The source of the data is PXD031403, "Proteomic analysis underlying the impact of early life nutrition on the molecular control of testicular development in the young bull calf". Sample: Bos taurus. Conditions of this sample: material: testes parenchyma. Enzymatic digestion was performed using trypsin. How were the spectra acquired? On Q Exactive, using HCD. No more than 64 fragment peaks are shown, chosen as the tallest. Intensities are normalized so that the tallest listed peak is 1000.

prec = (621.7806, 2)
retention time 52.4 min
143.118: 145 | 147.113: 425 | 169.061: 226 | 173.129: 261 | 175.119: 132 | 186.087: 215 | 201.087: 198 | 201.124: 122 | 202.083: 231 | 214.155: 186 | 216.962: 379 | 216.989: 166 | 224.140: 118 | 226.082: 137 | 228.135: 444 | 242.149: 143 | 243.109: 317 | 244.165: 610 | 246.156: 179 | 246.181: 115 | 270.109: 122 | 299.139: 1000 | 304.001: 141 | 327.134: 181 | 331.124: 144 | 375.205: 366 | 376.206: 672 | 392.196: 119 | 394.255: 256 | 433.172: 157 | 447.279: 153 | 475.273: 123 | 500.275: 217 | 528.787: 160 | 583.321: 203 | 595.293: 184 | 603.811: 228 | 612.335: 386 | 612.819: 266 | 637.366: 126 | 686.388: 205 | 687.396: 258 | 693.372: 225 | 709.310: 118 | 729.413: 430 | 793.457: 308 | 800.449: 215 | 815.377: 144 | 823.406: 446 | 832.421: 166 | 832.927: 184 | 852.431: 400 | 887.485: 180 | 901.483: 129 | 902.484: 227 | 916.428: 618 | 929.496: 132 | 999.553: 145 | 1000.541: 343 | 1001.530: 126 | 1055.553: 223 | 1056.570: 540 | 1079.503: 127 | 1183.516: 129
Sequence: YYTYM[Oxidation]IMNK
Conf.: 0.95
Lower-ranked matches: none close
Modifications: oxidation on M5 | Elemental formula: C57H83N11O16S2 | Calculated monoisotopic mass: 1241.5461 Da | Precursor mass error: +0.5 ppm | Explained intensity: 18% | Cleavages seen: 4 of 8 | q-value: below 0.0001 | Taxon: Bos taurus | Order not fixed by the main ion series: Y4-I6, M7-N8
Fragment ions:
mz,ion
147.113,y_1
299.139,a_2
327.134,b_2
392.196,y_3
815.377,y_6
852.431,y_7-64
916.428,y_7